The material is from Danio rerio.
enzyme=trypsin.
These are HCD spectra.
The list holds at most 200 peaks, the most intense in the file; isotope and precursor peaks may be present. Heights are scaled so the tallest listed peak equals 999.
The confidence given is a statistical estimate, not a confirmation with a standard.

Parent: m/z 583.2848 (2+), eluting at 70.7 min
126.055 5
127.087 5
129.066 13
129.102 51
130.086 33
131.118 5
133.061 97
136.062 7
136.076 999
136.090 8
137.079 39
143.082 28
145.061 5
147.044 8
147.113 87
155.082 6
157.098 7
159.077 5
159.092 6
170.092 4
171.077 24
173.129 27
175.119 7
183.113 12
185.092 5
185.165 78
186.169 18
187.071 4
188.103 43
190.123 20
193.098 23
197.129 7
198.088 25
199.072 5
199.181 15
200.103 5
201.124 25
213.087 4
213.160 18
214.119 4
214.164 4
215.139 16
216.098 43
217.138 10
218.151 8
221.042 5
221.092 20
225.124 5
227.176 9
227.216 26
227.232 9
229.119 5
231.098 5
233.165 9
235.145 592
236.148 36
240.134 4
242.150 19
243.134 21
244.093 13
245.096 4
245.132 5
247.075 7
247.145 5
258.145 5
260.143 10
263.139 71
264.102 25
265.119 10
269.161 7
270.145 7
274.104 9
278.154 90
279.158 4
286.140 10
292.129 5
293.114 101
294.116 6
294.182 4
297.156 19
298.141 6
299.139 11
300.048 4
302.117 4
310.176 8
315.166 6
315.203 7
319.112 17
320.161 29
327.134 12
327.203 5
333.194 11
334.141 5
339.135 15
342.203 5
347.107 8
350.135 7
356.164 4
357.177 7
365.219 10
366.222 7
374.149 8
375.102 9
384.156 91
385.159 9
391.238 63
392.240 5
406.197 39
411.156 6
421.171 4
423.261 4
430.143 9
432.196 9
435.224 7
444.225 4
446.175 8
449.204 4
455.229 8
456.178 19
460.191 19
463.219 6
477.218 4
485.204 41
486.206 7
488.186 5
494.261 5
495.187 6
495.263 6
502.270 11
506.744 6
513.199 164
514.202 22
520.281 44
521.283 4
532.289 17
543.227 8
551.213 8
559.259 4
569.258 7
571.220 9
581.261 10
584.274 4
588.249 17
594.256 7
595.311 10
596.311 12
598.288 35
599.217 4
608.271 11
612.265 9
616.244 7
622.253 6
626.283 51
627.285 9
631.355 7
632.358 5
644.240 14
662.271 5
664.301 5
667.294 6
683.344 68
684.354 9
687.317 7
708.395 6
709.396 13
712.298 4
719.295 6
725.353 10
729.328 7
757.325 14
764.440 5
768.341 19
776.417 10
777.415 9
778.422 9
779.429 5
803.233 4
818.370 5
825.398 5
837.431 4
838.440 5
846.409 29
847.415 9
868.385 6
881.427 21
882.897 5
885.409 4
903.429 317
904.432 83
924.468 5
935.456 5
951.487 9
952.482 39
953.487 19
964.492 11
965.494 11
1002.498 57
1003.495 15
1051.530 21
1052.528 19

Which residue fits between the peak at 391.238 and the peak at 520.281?
Gap 129.043: glutamate (E), residue mass 129.043.

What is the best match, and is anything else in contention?
YVGYYEIMK 0.99

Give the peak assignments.
ion	m/z
y1-H2O	129.102
y1-NH3	130.086
immonium Y	136.076
immonium Y+i	137.079
y1	147.113
VG internal	157.098
GY-CO internal	193.098
EI-CO internal	215.139
IM-CO internal	217.138
GY internal	221.092
EI-H2O internal	225.124
a2	235.145
a2+i	236.148
EI internal	243.134
IM internal	245.132
y2-H2O	260.143
b2	263.139
YE-CO internal	265.119
y2	278.154
y2+i	279.158
YE internal	293.114
YE internal+i	294.116
YY-CO internal	299.139
b3	320.161
YY internal	327.134
GYY internal	384.156
GYY internal+i	385.159
y3	391.238
y3+i	392.240
YEI internal	406.197
YYE internal	456.178
y4-H2O	502.270
GYYE internal	513.199
GYYE internal+i	514.202
y4	520.281
y4+i	521.283
YYEI internal	569.258
y5	683.344
b6-H2O	757.325
y6	846.409
y6+i	847.415
y7	903.429
y7+i	904.432
y8	1002.498
y8+i	1003.495

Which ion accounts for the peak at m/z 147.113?
The peak at m/z 147.113 is y1: the last residue (K), charge 1+.

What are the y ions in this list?
y1, y2, y3, y4, y5, y6, y7 and y8.